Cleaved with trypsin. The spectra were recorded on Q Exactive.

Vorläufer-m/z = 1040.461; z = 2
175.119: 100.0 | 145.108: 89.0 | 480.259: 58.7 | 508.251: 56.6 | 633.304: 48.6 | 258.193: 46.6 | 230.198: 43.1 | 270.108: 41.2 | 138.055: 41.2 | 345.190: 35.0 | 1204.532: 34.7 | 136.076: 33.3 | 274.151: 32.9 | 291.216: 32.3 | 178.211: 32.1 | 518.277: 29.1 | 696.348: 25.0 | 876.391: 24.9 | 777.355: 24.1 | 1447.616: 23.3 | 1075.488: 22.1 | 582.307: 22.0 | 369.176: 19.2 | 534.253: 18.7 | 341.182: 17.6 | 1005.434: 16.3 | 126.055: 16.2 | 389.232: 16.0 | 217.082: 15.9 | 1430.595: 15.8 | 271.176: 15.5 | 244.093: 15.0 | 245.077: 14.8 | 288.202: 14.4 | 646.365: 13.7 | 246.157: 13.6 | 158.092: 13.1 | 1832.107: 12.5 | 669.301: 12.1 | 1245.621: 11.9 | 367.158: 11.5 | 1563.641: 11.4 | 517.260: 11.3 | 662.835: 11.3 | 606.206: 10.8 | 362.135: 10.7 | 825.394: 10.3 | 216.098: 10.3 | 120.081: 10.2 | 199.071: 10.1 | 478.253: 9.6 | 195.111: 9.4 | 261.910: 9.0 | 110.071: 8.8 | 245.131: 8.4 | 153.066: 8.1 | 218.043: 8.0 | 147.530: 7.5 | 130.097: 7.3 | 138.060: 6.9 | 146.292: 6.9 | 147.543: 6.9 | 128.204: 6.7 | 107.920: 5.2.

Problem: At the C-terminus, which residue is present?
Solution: R, that is, arginine.

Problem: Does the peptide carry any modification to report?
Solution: Yes: an iTRAQ 4-plex tag on the N-terminus.

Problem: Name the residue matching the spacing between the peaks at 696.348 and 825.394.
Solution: The residue mass of glutamate (E) is 129.043, which matches the gap of 129.046.

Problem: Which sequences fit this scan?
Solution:
* (itraq4)-LMEDQDEYSENYMLR	99%

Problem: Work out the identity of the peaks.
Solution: 136.076 imm. Y | 145.108 tag ion | 158.092 y1-NH3 | 175.119 y1 | 199.071 SE-H2O internal | 216.098 DQ-CO internal | 217.082 SE internal | 230.198 a1 | 244.093 DQ internal | 245.077 ED internal | 245.131 ML internal | 258.193 b1 | 271.176 y2-NH3 | 288.202 y2 | 389.232 b2 | 518.277 b3 | 582.307 y4 | 633.304 b4 | 696.348 y5 | 825.394 y6 | 876.391 b6 | 1005.434 b7 | 1075.488 y8 | 1204.532 y9 | 1430.595 y11-NH3 | 1447.616 y11